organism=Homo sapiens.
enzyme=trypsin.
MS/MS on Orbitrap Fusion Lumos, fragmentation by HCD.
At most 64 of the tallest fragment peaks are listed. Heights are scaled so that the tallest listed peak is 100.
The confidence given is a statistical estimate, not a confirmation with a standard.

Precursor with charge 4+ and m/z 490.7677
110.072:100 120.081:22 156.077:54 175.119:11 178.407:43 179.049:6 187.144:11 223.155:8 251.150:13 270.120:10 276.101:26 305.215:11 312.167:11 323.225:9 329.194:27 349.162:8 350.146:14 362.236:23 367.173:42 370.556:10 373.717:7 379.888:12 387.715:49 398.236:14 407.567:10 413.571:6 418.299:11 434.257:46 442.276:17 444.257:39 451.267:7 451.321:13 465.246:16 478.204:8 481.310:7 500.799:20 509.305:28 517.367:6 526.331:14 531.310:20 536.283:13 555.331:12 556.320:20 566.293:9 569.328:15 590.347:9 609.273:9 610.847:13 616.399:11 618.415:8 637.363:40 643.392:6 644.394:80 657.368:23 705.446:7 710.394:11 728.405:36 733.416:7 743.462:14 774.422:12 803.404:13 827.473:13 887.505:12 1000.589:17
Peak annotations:
156.08  y1 +H
270.12  y2 +N
367.17  y3 +P
609.27  y5 +NQ
362.24  b1 +(tmtpro)-G
509.31  b2 +F
637.36  b3 +Q
774.42  b4 +H
387.72  b4++
887.51  b5 +L
444.26  b5++
1000.59  b6 +L
500.80  b6++
569.33  b7++ +H
379.89  b7+++
413.57  b8+++ +T
451.27  b9+++ +L
733.42  b10++ +N
349.16  y3-H2O
350.15  y3-NH3
478.20  y4-NH3
610.85  b8-H2O++
481.31  a2
223.16  int(HL-CO)
251.15  int(HL)
110.07  H immonium
120.08  F immonium
305.22  cleaved tag
Interpretation: (tmtpro)-GFQHLLHTLNQPNH - very strong, 99%
Mods: a TMTpro tag on the N-terminus
Chemical formula: C82[13C]7H135N25[15N]2O23
Theoretical neutral mass: 1959.0400 Da
Precursor mass error: +0.9 ppm
Bonds covered: 13 of 13
Cleavage: one end was not made by the enzyme